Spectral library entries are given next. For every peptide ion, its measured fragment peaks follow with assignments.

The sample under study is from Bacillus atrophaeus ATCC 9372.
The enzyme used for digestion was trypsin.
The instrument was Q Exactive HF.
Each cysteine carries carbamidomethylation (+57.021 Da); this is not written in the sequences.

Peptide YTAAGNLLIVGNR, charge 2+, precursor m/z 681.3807
101.07(1995) "internal AG-CO" | 102.06(1566) | 104.05(722) |
120.08(3074) | 129.07(716) "internal AG" | 129.10(2079) |
136.08(10000) "Imm-Y" | 145.10(5884) "internal TA-CO" | 147.08(934) |
147.11(903) | 169.13(783) | 173.09(4517) "internal TA" |
175.12(3428) "y1" | 192.10(3230) | 200.10(875) "internal AAG" |
201.09(876) | 226.08(988) | 230.08(822) |
237.12(3359) "a2" | 247.11(5239) "b2-H2O" | 249.16(1396) |
254.16(800) | 265.12(1829) "b2" | 277.16(1230) |
303.21(3496) | 318.14(5303) "b3-H2O" | 336.16(1204) "b3" |
346.18(3079) "y3" | 348.19(1276) | 418.24(938) |
428.23(1050) "y4-NH3" | 429.71(1116) | 445.25(4905) "y4" |
478.24(2598) | 490.27(721) | 558.33(5400) "y5" |
559.34(1122) | 595.34(1542) | 598.30(1278) |
618.36(2183) | 646.32(1243) | 667.33(826) |
671.42(7090) "y6" | 717.61(747) | 730.40(2268) |
731.42(1587) | 737.35(3333) | 758.39(3247) |
761.36(817) | 784.50(1503) "y7" | 817.40(959) |
850.44(3262) | 858.41(4690) | 873.43(839) |
873.96(938) | 898.54(2001) "y8" | 955.58(7769) "y9" |
956.55(2603) | 961.47(1393) | 978.49(2111) |
1026.60(5186) "y10" | 1091.57(1759) | 1097.64(6216) "y11" |
1162.61(998)
ID confidence: secure

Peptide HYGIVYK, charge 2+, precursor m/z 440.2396
70.07(967) | 72.08(2893) "Imm-V" | 74.06(724) |
84.04(511) | 84.08(7124) "Imm-K-NH3" | 86.10(10000) "Imm-L/I" |
101.07(756) | 101.11(457) "Imm-K" | 102.06(431) |
104.05(567) | 110.07(9424) "Imm-H" | 112.09(536) |
129.09(430) | 129.10(7236) "y1-H2O" | 130.09(3899) "y1-NH3" |
136.08(4468) "Imm-Y" | 138.07(520) | 147.11(5098) "y1" |
159.09(723) | 175.12(1180) | 185.16(515) |
187.14(3184) | 199.18(3396) | 201.12(941) |
215.14(591) | 227.17(483) | 228.11(519) |
253.09(724) | 254.16(560) | 270.15(2512) |
273.13(2502) "a2" | 274.13(457) | 289.16(690) |
301.13(2842) "b2" | 310.18(2311) "y2" | 315.20(864) |
318.66(637) | 327.67(2046) | 334.17(889) "internal YGI" |
336.68(568) | 345.93(439) | 358.15(990) "b3" |
366.17(506) | 375.20(548) | 384.21(1882) |
402.25(1718) | 409.24(509) "y3" | 418.74(518) |
421.83(468) | 431.73(495) | 433.24(436) "internal YGIV" |
443.24(662) "a4" | 471.23(2620) "b4" | 500.27(547) |
500.77(685) | 539.30(3152) | 542.31(586) "a5" |
550.79(550) | 570.30(1792) "b5" | 571.30(472) |
572.82(523) | 579.35(991) "y5" | 654.33(3450) |
742.41(531) "y6"
ID confidence: secure

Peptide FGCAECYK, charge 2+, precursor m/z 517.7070
72.08(361) | 84.04(257) "Imm-E-H2O" | 84.08(906) "Imm-K-NH3" |
86.10(2350) | 101.07(239) | 103.29(168) |
104.05(421) | 110.07(390) | 116.02(286) |
120.08(10000) "Imm-F" | 129.10(1185) "y1-H2O" | 130.09(333) "y1-NH3" |
132.08(223) | 133.04(2583) "Imm-C(cam)" | 136.08(288) "Imm-Y" |
138.73(185) | 142.38(171) | 147.11(793) "y1" |
175.12(616) | 177.10(1198) "a2" | 185.16(237) |
198.09(290) | 204.08(364) | 205.10(1141) "b2" |
222.12(322) | 234.14(323) | 274.12(258) |
294.65(221) | 310.18(396) "y2" | 335.17(213) |
352.20(175) | 360.20(271) | 361.12(630) "internal CAE" |
365.13(590) "b3" | 384.20(333) | 392.71(281) |
393.43(183) | 402.95(188) | 410.70(312) |
415.66(513) "y6++" | 423.69(337) | 447.23(1642) |
451.21(269) | 470.21(972) "y3" | 481.25(281) |
499.27(209) | 578.27(1713) | 581.23(469) "y4-H2O" |
588.28(260) | 589.30(184) | 599.25(1367) "y4" |
670.29(2081) "y5" | 699.32(789) | 738.30(999) |
830.32(1061) "y6" | 887.34(2417) "y7"
ID confidence: secure